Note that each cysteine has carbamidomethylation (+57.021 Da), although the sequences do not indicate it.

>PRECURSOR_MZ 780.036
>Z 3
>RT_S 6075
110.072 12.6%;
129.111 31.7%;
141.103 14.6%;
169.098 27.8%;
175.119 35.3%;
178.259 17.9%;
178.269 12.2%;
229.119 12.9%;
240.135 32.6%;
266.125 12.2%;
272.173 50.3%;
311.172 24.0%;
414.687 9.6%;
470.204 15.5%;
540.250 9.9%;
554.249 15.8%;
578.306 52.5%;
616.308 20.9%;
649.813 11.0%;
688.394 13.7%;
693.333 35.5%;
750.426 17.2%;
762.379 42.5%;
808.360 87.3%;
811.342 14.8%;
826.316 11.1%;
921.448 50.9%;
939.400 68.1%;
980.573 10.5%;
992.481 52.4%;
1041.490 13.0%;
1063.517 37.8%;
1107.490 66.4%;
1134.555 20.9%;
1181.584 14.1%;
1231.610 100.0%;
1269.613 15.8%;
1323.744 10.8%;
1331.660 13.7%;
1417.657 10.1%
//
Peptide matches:
1) IDEMGHQQPAPAAAIDDGAFQR: very strong
Mods: none; Molecular formula: C99H152N30O34S; Calculated mass: 2337.0808 Da; Intensity explained: 73%; Protein match: Hemagglutinin protein (RHE_CH00555, Q2KCR3); Residues: 437-458; Protein's organism: Rhizobium etli; Observed mass: 2337.086 Da
Marked peaks: 110.072 Imm-H, 141.103 int PA-CO, 169.098 int PA, 175.119 y1, 229.119 b2, 240.135 int APA, 266.125 int HQ, 311.172 int APAA, 470.204 b8^2+, 554.249 b10^2+, 578.306 y5, 616.308 y12^2+, 693.333 y6, 808.360 y7, 811.342 b7, 921.448 y8, 939.400 b8, 992.481 y9, 1063.517 y10, 1107.490 b10, 1134.555 y11, 1231.610 y12, 1417.657 b14

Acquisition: This one is from Rhizobium etli CFN 42. Sample conditions: strain: CFN42; material: free-living cells; setting: free-living culture; time: 6 h growth; medium: minimal medium with ammonium chloride and succinate. Peptides were generated by digestion with trypsin. The mass spectrometer used was LTQ, with HCD as the fragmentation method.